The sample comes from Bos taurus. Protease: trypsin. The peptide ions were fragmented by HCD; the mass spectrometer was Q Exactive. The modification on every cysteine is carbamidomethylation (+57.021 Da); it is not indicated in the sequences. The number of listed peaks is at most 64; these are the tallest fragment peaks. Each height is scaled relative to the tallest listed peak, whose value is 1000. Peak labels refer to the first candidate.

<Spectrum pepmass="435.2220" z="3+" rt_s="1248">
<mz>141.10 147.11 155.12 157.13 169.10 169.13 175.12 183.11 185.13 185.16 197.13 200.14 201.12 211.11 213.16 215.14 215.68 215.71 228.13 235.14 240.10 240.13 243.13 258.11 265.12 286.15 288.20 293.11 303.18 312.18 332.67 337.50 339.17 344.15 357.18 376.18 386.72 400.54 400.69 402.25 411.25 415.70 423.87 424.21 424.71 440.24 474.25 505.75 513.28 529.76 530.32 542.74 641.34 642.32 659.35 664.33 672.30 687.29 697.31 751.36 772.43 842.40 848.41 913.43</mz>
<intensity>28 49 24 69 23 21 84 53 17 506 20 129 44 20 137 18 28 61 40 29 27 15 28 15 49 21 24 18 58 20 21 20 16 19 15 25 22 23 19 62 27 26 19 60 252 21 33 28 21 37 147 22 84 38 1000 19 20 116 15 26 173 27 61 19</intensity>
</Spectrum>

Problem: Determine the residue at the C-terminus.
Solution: Arginine, symbol R.

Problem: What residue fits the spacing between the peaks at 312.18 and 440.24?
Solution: The residue mass of glutamine (Q) is 128.06, which matches the gap of 128.06.

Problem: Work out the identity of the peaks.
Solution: 175.12 y1 | 200.14 a2 | 211.11 b2-NH3 | 228.13 b2 | 312.18 y2 | 332.67 y5^2 | 339.17 b3-H2O | 357.18 b3 | 376.18 y6^2 | 415.70 y7-H2O^2 | 424.71 y7^2 | 440.24 y3 | 474.25 y8^2 | 529.76 y9-H2O^2 | 664.33 y5 | 751.36 y6 | 848.41 y7

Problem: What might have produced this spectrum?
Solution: NLEVPSSHQHR
Assignment confidence: 0.99

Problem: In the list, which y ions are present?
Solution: y1, y2, y3, y5, y6, y7 and y8.